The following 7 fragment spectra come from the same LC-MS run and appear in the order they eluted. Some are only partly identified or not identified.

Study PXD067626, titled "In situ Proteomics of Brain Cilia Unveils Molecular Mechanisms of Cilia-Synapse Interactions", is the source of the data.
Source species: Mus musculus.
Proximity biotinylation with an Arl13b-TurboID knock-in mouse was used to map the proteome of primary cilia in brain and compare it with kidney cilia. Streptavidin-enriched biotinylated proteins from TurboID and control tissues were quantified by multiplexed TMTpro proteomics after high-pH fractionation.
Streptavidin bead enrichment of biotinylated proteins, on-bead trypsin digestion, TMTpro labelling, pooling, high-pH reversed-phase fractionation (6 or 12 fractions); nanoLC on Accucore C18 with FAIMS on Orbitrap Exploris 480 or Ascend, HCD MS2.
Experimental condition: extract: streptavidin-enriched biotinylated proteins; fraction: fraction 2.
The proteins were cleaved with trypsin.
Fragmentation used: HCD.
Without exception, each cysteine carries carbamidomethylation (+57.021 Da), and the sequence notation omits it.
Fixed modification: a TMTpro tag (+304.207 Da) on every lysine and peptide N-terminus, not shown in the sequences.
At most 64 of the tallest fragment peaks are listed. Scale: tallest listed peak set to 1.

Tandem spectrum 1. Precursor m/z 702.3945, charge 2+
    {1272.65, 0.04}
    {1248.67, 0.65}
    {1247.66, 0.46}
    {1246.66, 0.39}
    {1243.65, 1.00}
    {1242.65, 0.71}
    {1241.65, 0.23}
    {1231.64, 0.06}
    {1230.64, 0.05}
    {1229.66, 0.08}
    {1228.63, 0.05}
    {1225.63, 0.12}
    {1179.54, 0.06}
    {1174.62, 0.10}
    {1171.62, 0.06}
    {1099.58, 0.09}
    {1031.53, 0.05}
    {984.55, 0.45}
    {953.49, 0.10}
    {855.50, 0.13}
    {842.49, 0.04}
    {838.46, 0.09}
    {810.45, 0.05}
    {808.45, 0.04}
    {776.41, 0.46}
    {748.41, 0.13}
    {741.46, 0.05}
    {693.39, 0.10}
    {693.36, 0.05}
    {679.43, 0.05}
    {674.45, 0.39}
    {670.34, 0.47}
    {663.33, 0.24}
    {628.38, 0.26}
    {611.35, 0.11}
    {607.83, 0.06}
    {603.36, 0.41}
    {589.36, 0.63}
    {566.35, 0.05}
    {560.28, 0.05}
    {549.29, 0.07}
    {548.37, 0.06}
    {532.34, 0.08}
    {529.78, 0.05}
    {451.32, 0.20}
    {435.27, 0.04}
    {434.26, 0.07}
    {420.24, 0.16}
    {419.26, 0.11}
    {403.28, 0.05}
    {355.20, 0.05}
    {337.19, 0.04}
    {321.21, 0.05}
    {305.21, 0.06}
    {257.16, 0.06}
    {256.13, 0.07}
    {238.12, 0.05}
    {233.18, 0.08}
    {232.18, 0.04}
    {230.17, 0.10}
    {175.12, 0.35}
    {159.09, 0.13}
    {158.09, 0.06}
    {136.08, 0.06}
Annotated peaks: y1 +R = 175.12 | y6 = 628.38 | y7 +I = 741.46 | y8 +N = 855.50 | y9 +E = 984.55 | b1 +D = 420.24 | b2 +E = 549.29 | b3 +N = 663.33 | b4 +I = 776.41 | b7 +PGT = 1031.53 | b9 +VV = 1229.66 | y1-NH3 = 158.09 | y2-NH3 = 257.16 | y6-NH3 = 611.35 | a4 = 748.41 | p-H2O++ = 693.39 | int PGT-H2O = 238.12 | int PGT = 256.13 | int PGTV = 355.20 | tag ion = 305.21
Possible peptides:
#1 DENIPGTVVR (almost certain, 99%)
PTMs: only the fixed ones | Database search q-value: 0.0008 | Taxon: Mus musculus | Observed mass: 1402.774 Da | Order taken from the database: P5-T7

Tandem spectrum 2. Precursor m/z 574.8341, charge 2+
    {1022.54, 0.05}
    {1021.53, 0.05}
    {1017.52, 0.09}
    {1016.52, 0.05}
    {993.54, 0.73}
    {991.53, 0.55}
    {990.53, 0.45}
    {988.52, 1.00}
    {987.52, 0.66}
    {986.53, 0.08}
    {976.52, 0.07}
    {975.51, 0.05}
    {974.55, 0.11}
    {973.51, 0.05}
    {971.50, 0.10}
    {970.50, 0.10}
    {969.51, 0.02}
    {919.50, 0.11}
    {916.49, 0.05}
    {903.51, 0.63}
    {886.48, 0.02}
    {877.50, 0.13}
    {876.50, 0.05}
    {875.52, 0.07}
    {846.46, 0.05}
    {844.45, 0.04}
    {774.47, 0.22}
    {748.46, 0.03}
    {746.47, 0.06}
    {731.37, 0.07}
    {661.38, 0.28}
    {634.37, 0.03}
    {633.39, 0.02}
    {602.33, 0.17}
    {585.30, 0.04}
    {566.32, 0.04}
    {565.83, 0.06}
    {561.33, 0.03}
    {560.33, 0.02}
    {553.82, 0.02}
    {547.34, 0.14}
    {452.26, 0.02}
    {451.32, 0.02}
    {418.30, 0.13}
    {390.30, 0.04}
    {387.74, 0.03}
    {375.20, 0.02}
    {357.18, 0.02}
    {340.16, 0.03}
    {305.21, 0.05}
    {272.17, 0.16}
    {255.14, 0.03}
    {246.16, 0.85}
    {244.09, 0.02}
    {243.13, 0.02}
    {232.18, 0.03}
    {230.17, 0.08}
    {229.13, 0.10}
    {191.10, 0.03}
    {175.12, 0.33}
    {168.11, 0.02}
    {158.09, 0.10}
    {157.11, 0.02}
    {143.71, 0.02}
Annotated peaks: y1 +R = 175.12 | y2 +A = 246.16 | y3 +E = 375.20 | y5 +NL = 602.33 | y6 +E = 731.37 | b1 +L = 418.30 | b2 +E = 547.34 | b3 +N = 661.38 | b4 +L = 774.47 | b5 +E = 903.51 | b6 +A = 974.55 | y1-H2O = 157.11 | y1-NH3 = 158.09 | y2-NH3 = 229.13 | y5-NH3 = 585.30 | b5-NH3 = 886.48 | a1 = 390.30 | a3 = 633.39 | a4 = 746.47 | a5 = 875.52 | p-H2O++ = 565.83 | p-NH3++ = 566.32 | int ENL = 357.18 | tag ion = 305.21
Possible peptides:
#1 LENLEAR (almost certain, 99%)
PTMs: only the fixed ones | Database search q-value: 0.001 | Taxon: Mus musculus | Observed mass: 1147.654 Da | Order taken from the database: none

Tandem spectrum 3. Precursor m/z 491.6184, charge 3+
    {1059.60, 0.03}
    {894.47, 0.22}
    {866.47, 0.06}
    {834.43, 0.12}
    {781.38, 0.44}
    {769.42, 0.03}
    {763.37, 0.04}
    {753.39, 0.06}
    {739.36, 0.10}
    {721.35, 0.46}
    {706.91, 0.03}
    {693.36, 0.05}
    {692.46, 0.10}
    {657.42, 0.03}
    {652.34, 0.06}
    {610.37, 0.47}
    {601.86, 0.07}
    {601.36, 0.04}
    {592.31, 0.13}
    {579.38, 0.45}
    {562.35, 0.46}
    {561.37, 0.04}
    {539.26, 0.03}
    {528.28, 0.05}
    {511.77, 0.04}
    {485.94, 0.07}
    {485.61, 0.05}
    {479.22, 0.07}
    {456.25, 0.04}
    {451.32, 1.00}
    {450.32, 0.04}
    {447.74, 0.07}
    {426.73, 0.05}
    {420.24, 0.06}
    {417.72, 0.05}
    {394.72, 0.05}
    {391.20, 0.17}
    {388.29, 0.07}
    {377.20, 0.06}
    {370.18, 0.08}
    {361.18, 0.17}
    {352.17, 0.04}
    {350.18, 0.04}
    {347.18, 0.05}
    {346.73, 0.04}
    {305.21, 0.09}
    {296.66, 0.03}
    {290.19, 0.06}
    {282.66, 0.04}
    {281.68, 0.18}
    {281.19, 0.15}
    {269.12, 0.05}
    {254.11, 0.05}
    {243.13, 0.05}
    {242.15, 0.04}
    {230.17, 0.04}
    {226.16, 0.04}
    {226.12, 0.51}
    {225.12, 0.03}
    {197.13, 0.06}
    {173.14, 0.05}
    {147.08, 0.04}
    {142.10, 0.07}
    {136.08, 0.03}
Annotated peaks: y1 +K = 451.32 | y1++ = 226.16 | y2 +Q = 579.38 | y2++ = 290.19 | y3 +I = 692.46 | y3++ = 346.73 | b5 = 781.38 | b6 +I = 894.47 | y2-H2O = 561.37 | y2-NH3 = 562.35 | y2-NH3++ = 281.68 | b5-H2O = 763.37 | a5 = 753.39 | a6 = 866.47 | p-H2O+++ = 485.61 | p-NH3+++ = 485.94 | int IQ = 242.15 | tag ion = 305.21
Possible peptides:
#1 SACSAIQK (more likely than not, 75%)
Observed mass: 1471.833 Da

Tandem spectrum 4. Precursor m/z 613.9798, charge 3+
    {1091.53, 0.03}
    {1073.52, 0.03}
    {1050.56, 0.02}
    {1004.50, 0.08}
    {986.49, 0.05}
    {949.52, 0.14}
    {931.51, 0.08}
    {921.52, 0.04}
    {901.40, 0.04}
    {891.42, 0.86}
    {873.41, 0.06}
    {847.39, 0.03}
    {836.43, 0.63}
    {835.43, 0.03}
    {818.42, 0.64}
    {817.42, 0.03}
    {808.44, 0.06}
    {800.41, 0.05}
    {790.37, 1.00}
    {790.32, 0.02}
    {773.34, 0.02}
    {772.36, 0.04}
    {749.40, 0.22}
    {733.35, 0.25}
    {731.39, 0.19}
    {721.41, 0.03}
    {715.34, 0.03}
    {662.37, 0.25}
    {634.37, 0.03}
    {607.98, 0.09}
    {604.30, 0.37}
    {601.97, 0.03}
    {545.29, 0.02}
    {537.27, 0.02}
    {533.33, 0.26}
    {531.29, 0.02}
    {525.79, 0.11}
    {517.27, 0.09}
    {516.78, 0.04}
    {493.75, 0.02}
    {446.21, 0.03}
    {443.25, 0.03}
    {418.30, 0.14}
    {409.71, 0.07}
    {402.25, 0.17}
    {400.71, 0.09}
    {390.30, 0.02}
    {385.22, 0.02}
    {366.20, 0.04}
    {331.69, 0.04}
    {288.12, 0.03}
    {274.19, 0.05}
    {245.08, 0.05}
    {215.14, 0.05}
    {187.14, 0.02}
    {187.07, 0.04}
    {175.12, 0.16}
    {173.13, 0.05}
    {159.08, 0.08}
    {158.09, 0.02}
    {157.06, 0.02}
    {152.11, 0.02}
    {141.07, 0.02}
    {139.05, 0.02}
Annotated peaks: y1 +R = 175.12 | y2 +V = 274.19 | y3 +Q = 402.25 | y4 +D = 517.27 | y5 +S = 604.30 | y6 +E = 733.35 | y7 +G = 790.37 | y8 +T = 891.42 | y8++ = 446.21 | y9 +L = 1004.50 | y10 +S = 1091.53 | b1 +I = 418.30 | b2 +D = 533.33 | b3 +E = 662.37 | b4 +S = 749.40 | b5 +S = 836.43 | b6 +L = 949.52 | b7 +T = 1050.56 | y1-NH3 = 158.09 | y3-NH3 = 385.22 | y6-H2O = 715.34 | y7-H2O = 772.36 | y7-NH3 = 773.34 | y8-H2O = 873.41 | y9-H2O = 986.49 | y9-H2O++ = 493.75 | y10-H2O = 1073.52 | y10-H2O++ = 537.27 | b4-H2O = 731.39 | b5-H2O = 818.42 | b6-H2O = 931.51 | a1 = 390.30 | a3 = 634.37 | a4 = 721.41 | a5 = 808.44 | a6 = 921.52 | p-H2O+++ = 607.98 | int TG-H2O = 141.07 | int TG = 159.08 | int GE = 187.07 | int LT-CO = 187.14 | int LT = 215.14 | int DE = 245.08 | int TGE = 288.12
Possible peptides:
#1 IDESSLTGESDQVR (almost certain, 99%)
PTMs: only the fixed ones | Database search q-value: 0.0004 | Taxon: Mus musculus | Observed mass: 1838.918 Da | Order taken from the database: none

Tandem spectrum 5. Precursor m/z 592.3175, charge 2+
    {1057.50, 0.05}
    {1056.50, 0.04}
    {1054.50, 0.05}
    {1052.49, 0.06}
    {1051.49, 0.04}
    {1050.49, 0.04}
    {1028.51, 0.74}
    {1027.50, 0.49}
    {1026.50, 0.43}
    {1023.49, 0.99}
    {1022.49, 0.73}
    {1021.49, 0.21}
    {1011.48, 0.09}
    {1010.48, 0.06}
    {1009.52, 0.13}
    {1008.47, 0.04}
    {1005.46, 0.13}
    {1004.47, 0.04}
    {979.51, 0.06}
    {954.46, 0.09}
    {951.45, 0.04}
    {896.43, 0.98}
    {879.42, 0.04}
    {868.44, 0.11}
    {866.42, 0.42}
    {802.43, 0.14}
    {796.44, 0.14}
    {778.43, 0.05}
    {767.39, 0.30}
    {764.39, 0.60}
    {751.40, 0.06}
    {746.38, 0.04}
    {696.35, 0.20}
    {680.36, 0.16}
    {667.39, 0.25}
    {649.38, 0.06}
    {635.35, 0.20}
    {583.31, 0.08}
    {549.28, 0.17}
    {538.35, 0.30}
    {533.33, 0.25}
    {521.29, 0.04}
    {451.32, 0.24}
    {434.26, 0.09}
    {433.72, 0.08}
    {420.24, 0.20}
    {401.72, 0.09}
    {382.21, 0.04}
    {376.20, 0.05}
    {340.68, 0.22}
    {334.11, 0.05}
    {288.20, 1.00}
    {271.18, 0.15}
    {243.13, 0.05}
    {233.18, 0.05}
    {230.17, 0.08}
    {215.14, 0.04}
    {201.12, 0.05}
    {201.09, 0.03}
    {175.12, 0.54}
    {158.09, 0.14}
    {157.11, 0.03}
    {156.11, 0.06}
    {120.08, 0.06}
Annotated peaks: y1 +R = 175.12 | y2 +L = 288.20 | y5 +FAE = 635.35 | y6 +E = 764.39 | b1 +D = 420.24 | b2 +E = 549.28 | b3 +F = 696.35 | b4 +A = 767.39 | b5 +E = 896.43 | b6 +L = 1009.52 | y1-H2O = 157.11 | y1-NH3 = 158.09 | y2-NH3 = 271.18 | y6-H2O = 746.38 | a2 = 521.29 | a5 = 868.44 | p-H2O++ = 583.31 | Imm-F = 120.08
Possible peptides:
#1 DEFAELR (almost certain, 99%)
PTMs: only the fixed ones | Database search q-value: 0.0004 | Taxon: Mus musculus | Observed mass: 1182.620 Da | Order taken from the database: none
Apparently also in the isolation window: EVM[Oxidation]ADLEESK [z=3] - y1 = 451.32 | b2 = 533.33 | y2 = 538.35 | y3 = 667.39 | b3 = 680.36 | b4 = 751.40 | y4 = 796.44 | b5 = 866.42 | b6 = 979.51

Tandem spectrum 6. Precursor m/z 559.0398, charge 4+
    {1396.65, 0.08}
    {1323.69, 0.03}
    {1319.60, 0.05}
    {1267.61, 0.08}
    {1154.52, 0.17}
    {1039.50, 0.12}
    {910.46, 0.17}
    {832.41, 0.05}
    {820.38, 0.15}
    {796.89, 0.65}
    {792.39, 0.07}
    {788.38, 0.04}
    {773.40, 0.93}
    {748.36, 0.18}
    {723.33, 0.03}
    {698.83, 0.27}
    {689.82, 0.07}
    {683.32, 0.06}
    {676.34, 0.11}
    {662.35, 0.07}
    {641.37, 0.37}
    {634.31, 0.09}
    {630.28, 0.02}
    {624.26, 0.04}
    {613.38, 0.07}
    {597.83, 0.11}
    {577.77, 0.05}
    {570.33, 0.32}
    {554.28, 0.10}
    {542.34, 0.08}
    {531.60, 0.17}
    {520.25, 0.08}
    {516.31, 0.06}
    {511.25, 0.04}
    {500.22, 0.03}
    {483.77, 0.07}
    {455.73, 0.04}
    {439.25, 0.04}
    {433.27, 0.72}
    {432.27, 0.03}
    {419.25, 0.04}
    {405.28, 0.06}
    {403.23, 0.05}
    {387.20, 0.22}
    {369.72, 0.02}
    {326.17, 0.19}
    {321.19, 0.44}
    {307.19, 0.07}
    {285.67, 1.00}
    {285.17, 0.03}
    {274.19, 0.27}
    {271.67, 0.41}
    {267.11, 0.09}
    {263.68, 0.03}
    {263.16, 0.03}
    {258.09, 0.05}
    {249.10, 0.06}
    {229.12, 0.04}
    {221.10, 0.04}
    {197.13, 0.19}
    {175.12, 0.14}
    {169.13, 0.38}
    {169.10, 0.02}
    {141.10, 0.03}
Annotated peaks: y1 +R = 175.12 | y2 +V = 274.19 | y3 +E = 403.23 | y4 +I = 516.31 | y5 +C = 676.34 | y6 +P = 773.40 | y6++ = 387.20 | y7 +H = 910.46 | y7++ = 455.73 | y8 +E = 1039.50 | y8++ = 520.25 | y9 +D = 1154.52 | y9++ = 577.77 | y10 +I = 1267.61 | y10++ = 634.31 | y11 +E = 1396.65 | y11++ = 698.83 | y12++ +V = 748.36 | y13++ +P = 796.89 | y13+++ = 531.60 | y14++ +A = 832.41 | b1 +Q = 433.27 | b2 +H = 570.33 | b2++ = 285.67 | b3 +A = 641.37 | b3++ = 321.19 | b4++ +P = 369.72 | b5++ +V = 419.25 | b6++ +E = 483.77 | b8++ +ID = 597.83 | b9 +E = 1323.69 | b9++ = 662.35 | y8-H2O++ = 511.25 | y11-H2O++ = 689.82 | y13-NH3++ = 788.38 | a1 = 405.28 | a2 = 542.34 | a3 = 613.38 | int AP-CO = 141.10 | int AP = 169.10 | int PV-CO = 169.13 | int PV = 197.13 | int VE = 229.12 | int EH-H2O = 249.10 | int PC = 258.09 | int EH = 267.11 | int PVE = 326.17 | int PVEI = 439.25 | int PCIE = 500.22 | int PVEID = 554.28 | int PVEIDE = 683.32
Possible peptides:
#1 QHAPVEIDEHPCIEVR (almost certain, 99%)
PTMs: only the fixed ones | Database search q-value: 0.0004 | Taxon: Mus musculus | Observed mass: 2232.130 Da | Order taken from the database: none

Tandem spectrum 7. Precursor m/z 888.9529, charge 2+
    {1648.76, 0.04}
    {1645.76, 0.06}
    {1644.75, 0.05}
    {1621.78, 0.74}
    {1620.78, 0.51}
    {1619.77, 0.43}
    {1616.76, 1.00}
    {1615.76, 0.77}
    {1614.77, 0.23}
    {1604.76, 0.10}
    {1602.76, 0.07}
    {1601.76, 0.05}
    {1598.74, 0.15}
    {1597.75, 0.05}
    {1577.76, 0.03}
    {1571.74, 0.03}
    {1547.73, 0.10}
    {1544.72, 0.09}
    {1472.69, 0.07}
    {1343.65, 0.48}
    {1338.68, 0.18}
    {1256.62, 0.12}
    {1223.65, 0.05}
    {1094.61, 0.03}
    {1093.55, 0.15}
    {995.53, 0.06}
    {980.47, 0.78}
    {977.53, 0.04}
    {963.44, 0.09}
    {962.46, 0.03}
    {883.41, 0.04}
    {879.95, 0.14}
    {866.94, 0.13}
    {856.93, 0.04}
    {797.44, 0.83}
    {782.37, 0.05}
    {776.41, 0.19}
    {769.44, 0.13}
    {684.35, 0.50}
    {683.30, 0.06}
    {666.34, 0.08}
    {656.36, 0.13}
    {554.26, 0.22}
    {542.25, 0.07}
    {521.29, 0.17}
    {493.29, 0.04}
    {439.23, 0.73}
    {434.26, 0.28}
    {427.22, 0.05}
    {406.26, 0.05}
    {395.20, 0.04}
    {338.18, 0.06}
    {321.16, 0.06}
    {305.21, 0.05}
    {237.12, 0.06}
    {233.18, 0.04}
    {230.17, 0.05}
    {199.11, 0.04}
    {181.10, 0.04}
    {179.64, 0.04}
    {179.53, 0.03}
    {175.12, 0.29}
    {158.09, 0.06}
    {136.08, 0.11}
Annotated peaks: y1 +R = 175.12 | y2 +Y = 338.18 | y3 +T = 439.23 | y4 +D = 554.26 | y5 +E = 683.30 | y6 +V = 782.37 | y7 +T = 883.41 | y8 +P = 980.47 | y9 +I = 1093.55 | y10 +Y = 1256.62 | y11 +S = 1343.65 | b1 +E = 434.26 | b2 +S = 521.29 | b3 +Y = 684.35 | b4 +I = 797.44 | b6 +PT = 995.53 | b7 +V = 1094.61 | b8 +E = 1223.65 | b9 +D = 1338.68 | y1-NH3 = 158.09 | y2-NH3 = 321.16 | y8-H2O = 962.46 | y8-NH3 = 963.44 | b3-H2O = 666.34 | b6-H2O = 977.53 | a1 = 406.26 | a2 = 493.29 | a3 = 656.36 | a4 = 769.44 | p-H2O++ = 879.95 | int PT-H2O = 181.10 | int PT = 199.11 | int PTVE = 427.22 | int PTVED = 542.25 | Imm-Y = 136.08 | tag ion = 305.21
Possible peptides:
#1 ESYIPTVEDTYR (almost certain, 99%)
PTMs: only the fixed ones | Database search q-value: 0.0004 | Taxon: Mus musculus | Observed mass: 1775.891 Da | Order taken from the database: none